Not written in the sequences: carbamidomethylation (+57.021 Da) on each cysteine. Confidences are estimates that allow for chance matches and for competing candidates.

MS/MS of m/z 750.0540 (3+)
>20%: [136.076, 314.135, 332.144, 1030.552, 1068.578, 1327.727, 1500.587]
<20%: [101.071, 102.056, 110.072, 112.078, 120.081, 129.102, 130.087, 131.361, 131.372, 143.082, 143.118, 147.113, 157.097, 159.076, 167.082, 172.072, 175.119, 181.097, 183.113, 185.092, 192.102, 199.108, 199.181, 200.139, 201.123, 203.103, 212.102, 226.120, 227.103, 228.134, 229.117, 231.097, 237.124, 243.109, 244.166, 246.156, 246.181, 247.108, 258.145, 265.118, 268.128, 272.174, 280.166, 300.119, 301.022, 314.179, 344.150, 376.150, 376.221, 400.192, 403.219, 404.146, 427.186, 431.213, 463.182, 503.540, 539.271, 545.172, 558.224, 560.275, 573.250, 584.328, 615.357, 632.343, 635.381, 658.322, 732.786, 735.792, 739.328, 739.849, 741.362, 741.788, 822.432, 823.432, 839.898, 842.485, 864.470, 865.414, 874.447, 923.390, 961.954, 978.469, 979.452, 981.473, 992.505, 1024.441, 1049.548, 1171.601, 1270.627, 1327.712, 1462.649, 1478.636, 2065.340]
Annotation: 175.119 (y1 +R); 632.343 (y5); 1030.552 (y9); 1327.727 (y12 +PTV); 992.505 (y19^2); 265.118 (b2 +YT); 247.108 (b2-18); 376.150 (b3-18); 463.182 (b4-18); 237.124 (a2); 228.134 (internal VAG); 243.109 (internal AGN); 258.145 (internal SVA); 102.056 (immonium E); 136.076 (immonium Y)
Shortlist:
* YTESVAGNVPTVPSTLAEEKR	90%
Modified residues: none
Calculated mass: 2247.1383 Da
Mass error: +0.8 ppm
Backbone bonds with an ion: 5 of 20
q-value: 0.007
From protein: Hydroxyacylglutathione hydrolase, putative (Tb06.3A7.500, Q585D9)
Location: 242-262
Protein's organism: Trypanosoma brucei

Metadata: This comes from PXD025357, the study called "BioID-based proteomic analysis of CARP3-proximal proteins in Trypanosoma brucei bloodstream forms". Sample from Trypanosoma brucei. BioID streptavidin enrichment; short SDS-PAGE single band, reduction, alkylation, in-gel trypsin digest; nanoLC C18 108 min gradient on Q Exactive, positive mode, top-12 data-dependent HCD. Conditions of this sample: material: cells; time: bloodstream form. Digest: trypsin. The data come from Q Exactive. Fragment peaks have been charge-reduced to 1+ wherever their charge could be determined.